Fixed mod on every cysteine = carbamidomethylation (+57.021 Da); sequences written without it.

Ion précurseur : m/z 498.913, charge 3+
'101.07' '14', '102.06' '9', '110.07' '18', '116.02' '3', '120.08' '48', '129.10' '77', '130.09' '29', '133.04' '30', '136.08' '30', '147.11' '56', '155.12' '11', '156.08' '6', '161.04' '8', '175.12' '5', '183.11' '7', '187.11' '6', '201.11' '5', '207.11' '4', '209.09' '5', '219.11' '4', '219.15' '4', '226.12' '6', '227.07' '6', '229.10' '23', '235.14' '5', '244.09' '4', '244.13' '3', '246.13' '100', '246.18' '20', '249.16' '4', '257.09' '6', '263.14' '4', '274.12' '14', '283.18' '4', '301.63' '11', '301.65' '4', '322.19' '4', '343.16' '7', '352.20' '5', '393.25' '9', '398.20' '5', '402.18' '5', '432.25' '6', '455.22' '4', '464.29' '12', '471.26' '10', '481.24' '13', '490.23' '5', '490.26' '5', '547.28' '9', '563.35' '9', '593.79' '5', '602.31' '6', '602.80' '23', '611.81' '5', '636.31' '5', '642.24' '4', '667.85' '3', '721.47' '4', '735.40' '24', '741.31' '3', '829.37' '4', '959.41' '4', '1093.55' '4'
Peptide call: CLQDDKGDVAFVK
How sure: 99%
Monoisotopic mass: 1493.7184 Da
Intensity explained: 65%
Bonds covered: 10 of 12
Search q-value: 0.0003
Stretches of unproven order: G7-D8
Fragment assignments: 101.07 immonium Q; 120.08 immonium F; 129.10 y1-H2O; 130.09 y1-NH3; 133.04 a1; 147.11 y1; 219.11 internal AF; 244.09 internal QD; 244.13 internal DK; 246.13 a2; 246.18 y2; 274.12 b2; 343.16 internal GDVA; 393.25 y3; 402.18 b3; 432.25 y8²⁺; 464.29 y4; 547.28 y10²⁺; 563.35 y5; 602.31 y11-H2O²⁺; 602.80 y11-NH3²⁺; 667.85 y12²⁺; 735.40 y7; 1093.55 y10

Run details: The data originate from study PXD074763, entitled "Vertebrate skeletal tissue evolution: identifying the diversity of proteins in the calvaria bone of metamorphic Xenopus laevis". Species sampled: Xenopus laevis. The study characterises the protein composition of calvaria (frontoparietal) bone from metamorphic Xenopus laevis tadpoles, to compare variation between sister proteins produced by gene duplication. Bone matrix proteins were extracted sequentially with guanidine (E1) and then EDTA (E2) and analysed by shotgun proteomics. Sample conditions: material: calvaria bone (frontoparietal); time: stage NF60 (metamorphic tadpole). The peptides result from digestion with trypsin. MS2 spectra: HCD, acquired on Q Exactive HF-X.